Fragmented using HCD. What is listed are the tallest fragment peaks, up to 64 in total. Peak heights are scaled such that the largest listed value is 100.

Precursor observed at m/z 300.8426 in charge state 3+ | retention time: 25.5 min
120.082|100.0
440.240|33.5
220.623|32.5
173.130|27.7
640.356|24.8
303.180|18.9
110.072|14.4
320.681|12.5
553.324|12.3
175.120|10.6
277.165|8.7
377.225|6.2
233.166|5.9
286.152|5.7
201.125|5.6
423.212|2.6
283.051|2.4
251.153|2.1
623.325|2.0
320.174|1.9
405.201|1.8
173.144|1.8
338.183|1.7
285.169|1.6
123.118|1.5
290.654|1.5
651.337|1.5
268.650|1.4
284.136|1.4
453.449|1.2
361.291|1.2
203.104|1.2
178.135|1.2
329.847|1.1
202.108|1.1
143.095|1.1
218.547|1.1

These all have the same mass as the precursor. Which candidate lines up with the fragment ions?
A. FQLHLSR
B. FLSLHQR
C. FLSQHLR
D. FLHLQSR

Option: B; peptide: FLSLHQR. b and y ions matched to peaks: 2 for A, 9 for B, 6 for C and 4 for D.

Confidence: near certain, 99%
Assignments:
110.072 imm. H
120.082 imm. F
173.130 LS-28 internal
175.120 y1
201.125 LS internal
220.623 y3^2
233.166 a2
251.153 LH internal
268.650 y4-17^2
277.165 y4^2
285.169 y2-18
286.152 y2-17
303.180 y2
320.174 SLH-18 internal
320.681 y5^2
338.183 SLH internal
377.225 y6^2
423.212 y3-17
440.240 y3
553.324 y4
623.325 y5-17
640.356 y5